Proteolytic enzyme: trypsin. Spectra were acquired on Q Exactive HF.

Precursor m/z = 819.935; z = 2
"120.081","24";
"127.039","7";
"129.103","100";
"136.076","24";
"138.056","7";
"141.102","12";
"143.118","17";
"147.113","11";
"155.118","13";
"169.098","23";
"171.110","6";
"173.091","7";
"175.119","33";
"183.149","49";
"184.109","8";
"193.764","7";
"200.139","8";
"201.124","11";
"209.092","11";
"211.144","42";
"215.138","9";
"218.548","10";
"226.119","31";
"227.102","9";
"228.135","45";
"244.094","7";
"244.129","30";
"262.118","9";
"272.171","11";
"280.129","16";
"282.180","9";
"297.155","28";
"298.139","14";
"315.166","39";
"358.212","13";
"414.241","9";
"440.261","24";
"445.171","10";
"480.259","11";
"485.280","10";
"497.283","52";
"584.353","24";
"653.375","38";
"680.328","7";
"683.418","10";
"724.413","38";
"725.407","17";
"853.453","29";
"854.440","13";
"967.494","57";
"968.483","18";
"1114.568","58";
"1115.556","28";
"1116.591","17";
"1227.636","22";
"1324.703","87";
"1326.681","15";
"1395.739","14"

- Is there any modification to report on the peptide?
  No, nothing to report.

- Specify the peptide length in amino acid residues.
  16 residues.

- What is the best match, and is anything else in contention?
    DKAPLFNEAGVGPPAR (very high, 99%)

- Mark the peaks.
  1324.703 [y13+], 1114.568 [y11+], 967.494 [y10+], 497.283 [y5+], 183.149 [int(PL-CO)], 228.135 [int(AGV)], 211.144 [int(PL)], 315.166 [b3+], 724.413 [y8+], 653.375 [y7+], 175.119 [y1+], 226.119 [b2-H2O+], 244.129 [b2+], 853.453 [y9+], 297.155 [b3-H2O+], 440.261 [y4+], 120.081 [Imm-F], 169.098 [int(AP)], 968.483 [b9-H2O+], 1395.739 [y14+], 298.139 [b3-NH3+], 358.212 [int(PLF)], 141.102 [int(AP-CO)], 480.259 [y5-NH3+], 227.102 [b2-NH3+], 262.118 [int(FN)], 282.180 [int(APL)], 200.139 [int(KA)], 244.094 [int(NE)]

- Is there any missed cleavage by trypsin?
  The missed-cleavage count is 1, with no cut after K2.

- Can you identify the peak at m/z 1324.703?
  The peak at m/z 1324.703 is assigned to y13+, which represents the last 13 residues (PLFNEAGVGPPAR), charge 1+.